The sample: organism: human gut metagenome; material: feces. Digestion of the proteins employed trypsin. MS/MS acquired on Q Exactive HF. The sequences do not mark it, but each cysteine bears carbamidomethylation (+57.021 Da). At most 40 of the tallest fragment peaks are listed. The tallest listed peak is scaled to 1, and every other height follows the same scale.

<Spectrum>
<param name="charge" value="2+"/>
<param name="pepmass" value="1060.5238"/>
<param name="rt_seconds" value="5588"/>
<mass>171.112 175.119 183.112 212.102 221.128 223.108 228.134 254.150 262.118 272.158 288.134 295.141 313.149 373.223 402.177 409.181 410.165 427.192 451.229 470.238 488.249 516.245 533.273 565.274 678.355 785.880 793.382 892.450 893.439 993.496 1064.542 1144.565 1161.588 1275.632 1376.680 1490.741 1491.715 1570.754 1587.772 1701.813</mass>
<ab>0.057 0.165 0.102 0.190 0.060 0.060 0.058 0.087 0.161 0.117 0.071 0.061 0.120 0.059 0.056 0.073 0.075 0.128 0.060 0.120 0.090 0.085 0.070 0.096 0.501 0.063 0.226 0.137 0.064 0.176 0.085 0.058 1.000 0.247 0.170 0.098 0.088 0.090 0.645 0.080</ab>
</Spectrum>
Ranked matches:
* IGTFNPNTNPATVDLNFER	0.99
Modifications: none
Calculated mass: 2119.0334 Da
Precursor mass error: -0.2 ppm
Share of listed intensity explained: 83%
Cleavages seen: 15 of 18
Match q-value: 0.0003
Explained peaks: b(2) 171.112, y(1) 175.119, int NP 212.102, int LN 228.134, b(3)-18 254.150, int FN 262.118, b(3) 272.158, int PNT-18 295.141, int PNT 313.149, int NPNT 427.192, y(3) 451.229, b(5)-17 516.245, b(5) 533.273, y(4) 565.274, y(5) 678.355, y(14)-17^2+ 785.880, y(6) 793.382, y(7) 892.450, y(8) 993.496, y(9) 1064.542, y(10)-17 1144.565, y(10) 1161.588, y(11) 1275.632, y(12) 1376.680, y(14)-17 1570.754, y(14) 1587.772, y(15) 1701.813